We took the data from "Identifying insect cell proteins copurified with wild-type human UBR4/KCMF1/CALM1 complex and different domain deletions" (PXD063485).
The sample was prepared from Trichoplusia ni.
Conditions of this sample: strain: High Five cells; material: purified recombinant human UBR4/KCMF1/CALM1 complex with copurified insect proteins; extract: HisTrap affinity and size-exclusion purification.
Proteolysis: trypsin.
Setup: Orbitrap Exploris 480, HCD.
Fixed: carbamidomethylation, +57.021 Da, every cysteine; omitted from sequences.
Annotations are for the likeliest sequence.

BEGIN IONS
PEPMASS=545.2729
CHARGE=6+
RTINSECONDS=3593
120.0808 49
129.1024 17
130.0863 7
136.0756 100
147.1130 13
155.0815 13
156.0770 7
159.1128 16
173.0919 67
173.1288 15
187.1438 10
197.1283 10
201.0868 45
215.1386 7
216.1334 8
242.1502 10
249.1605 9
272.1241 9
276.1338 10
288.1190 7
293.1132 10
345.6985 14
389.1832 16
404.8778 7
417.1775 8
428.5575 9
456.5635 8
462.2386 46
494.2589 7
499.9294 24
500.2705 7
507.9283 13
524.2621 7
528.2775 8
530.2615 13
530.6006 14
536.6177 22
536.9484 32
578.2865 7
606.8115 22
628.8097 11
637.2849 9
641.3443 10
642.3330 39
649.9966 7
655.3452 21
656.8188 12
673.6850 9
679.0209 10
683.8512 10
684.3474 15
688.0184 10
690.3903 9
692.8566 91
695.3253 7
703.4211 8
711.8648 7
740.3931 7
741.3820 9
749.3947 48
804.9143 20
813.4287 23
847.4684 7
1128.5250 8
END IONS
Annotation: y1-H2O at 129.1024; y1-NH3 at 130.0863; Imm-Y at 136.0756; y1 at 147.1130; a2 at 173.0919; internal IT-CO at 187.1438; internal IT-H2O at 197.1283; b2 at 201.0868; internal IT at 215.1386; y2-H2O at 216.1334; internal LQ at 242.1502; b3 at 272.1241; internal AES at 288.1190; internal YE at 293.1132; y6(2+) at 345.6985; y11(3+) at 404.8778; y12(3+) at 428.5575; y13(3+) at 462.2386; y14(3+) at 499.9294; y11(2+) at 606.8115; y12(2+) at 642.3330; y13-H2O(2+) at 683.8512; y13-NH3(2+) at 684.3474; y6 at 690.3903; y13(2+) at 692.8566; y14-H2O(2+) at 740.3931; y14(2+) at 749.3947; y15-NH3(2+) at 804.9143; y15(2+) at 813.4287
Candidate: AEAESLYQSKYEELQITAGRHGDSVRNSK - good
Mods: none
Monoisotopic mass: 3265.5963 Da
Precursor mass error: -0.8 ppm
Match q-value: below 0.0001
Source protein: Keratin, type II cytoskeletal 1 (KRT1, P04264)
Taxon: Homo sapiens
Measured neutral mass: 3265.594 Da
Residues the ladder does not order: A1-E2, E4-L14, G19-D23, S24-S28